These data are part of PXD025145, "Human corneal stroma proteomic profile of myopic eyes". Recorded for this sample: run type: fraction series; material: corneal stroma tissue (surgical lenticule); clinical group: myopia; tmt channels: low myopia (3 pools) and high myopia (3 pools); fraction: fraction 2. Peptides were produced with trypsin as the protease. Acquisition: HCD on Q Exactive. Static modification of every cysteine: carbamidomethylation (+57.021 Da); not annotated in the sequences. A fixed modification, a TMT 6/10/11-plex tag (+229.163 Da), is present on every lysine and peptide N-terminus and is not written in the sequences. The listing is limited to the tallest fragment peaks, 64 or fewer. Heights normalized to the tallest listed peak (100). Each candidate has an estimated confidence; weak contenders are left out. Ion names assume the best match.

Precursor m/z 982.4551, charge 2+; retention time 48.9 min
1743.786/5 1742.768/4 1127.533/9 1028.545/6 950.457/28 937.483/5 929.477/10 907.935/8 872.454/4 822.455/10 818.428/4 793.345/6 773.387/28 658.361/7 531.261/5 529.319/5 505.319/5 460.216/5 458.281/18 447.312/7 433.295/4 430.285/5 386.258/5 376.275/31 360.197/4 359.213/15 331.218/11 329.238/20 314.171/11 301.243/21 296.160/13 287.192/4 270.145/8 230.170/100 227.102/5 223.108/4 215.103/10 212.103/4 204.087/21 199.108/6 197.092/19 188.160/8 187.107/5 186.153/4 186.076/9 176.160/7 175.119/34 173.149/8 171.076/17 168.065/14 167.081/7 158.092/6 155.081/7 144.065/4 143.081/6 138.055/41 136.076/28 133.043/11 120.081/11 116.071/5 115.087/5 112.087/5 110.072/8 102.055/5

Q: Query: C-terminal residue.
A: Residue: arginine (R).

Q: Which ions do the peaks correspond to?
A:
102.055	imm. E
112.087	imm. R-NH3
133.043	imm. C(cam)
136.076	imm. Y
158.092	y1-NH3
175.119	y1
230.170	cleaved tag
301.243	a1
329.238	b1
430.285	a2
458.281	b2
529.319	b3
658.361	b4
773.387	b5
872.454	b6
929.477	b7
950.457	parent-CH4SO++
1028.545	b8
1127.533	y9-CH4SO

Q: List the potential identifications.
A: VEAEDVGVYYCM(+15.99)QR 99%

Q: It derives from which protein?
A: Immunoglobulin kappa variable 2-40 (IGKV2-40, A0A087WW87), residues 104 to 117.

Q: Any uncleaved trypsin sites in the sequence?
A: It has none.